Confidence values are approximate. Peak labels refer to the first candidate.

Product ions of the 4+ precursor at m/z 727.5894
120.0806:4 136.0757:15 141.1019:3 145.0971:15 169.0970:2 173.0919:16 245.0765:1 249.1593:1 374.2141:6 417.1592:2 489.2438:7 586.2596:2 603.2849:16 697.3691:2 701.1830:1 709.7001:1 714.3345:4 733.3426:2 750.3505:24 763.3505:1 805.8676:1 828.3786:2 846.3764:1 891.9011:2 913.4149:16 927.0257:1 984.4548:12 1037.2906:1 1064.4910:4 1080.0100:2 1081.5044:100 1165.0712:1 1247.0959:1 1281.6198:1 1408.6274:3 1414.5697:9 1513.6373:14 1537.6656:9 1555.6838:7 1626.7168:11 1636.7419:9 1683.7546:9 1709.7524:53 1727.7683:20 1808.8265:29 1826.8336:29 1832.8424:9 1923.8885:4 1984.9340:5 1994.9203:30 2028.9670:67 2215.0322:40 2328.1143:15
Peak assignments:
374.2141  y(3)
489.2438  y(4)
603.2849  y(5)
750.3505  y(6)
913.4149  y(7)
984.4548  y(8)
1081.5044  y(9)
1281.6198  y(11)
1832.8424  y(16)
2028.9670  y(18)
2215.0322  y(20)
2328.1143  y(21)
173.0919  b(2)
417.1592  b(4)
1414.5697  b(13)
1513.6373  b(14)
1626.7168  b(15)
1727.7683  b(16)
1826.8336  b(17)
1923.8885  b(18)
1994.9203  b(19)
586.2596  y(5)-NH3
1709.7524  b(16)-H2O
1808.8265  b(17)-H2O
145.0971  a(2)
141.1019  int(PA-CO)
169.0970  int(PA)
245.0765  int(ED)
120.0806  imm. F
136.0757  imm. Y
Possible identities: {"TAEDYLGEPVTEAVITVPAYFNDAQR and a calcium ion in place of two protons (+37.947 Da), position not fixed by the fragments": "90%"}
Neutral mass: 2906.328 Da

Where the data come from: enzyme=trypsin. The mass spectrometer used for acquisition was Orbitrap Fusion Lumos. The software merged each recognised isotope cluster into one peak at charge 1.